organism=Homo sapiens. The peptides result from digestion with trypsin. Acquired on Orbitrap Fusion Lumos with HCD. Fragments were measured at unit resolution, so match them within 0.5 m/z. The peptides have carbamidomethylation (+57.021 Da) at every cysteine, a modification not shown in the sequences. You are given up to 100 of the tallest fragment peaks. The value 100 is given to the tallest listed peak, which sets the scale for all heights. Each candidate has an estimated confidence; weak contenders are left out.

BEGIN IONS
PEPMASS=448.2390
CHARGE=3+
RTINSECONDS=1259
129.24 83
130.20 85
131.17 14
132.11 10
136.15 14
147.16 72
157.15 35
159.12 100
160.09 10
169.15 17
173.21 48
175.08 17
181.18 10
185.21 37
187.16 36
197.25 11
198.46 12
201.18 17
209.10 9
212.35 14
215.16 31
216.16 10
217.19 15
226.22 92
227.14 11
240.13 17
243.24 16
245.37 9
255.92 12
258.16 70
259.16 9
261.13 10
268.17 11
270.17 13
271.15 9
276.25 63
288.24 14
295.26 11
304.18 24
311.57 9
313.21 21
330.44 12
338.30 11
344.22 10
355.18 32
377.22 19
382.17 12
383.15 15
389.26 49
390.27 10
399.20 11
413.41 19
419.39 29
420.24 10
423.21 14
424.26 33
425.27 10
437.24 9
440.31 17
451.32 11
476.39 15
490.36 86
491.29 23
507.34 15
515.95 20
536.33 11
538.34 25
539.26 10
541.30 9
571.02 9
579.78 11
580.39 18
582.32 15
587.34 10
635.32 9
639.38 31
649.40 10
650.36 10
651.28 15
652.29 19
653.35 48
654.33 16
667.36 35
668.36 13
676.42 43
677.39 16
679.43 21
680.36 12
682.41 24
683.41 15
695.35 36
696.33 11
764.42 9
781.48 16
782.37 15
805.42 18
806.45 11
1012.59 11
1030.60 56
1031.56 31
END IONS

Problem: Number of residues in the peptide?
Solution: It contains 11 residues.

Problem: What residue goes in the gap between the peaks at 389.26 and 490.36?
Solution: Spacing 101.10 -> threonine (T), residue mass 101.05.

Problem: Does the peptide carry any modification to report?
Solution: Nope.

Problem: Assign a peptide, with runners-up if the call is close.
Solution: SPKPQEWTLEK
Probability correct: 99%

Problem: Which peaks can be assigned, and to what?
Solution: y1-H2O 129.24, y1 147.16, a2 157.15, imm(W) 159.12, b2 185.21, y2 276.25, b3-H2O 295.26, b3 313.21, y3 389.26, y3 iso1 390.27, y4 490.36, y4 iso1 491.29, y8²⁺ 515.95, b5 538.34, b5 iso1 539.26, y9²⁺ 579.78, b6-H2O 649.40, b6 667.36, b6 iso1 668.36, y5 676.42, y5 iso1 677.39, y6 805.42, y6 iso1 806.45, y8 1030.60, y8 iso1 1031.56

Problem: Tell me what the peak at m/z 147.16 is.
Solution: Ion: y1. m/z: 147.16. Corresponds to the last residue (K), charge 1+.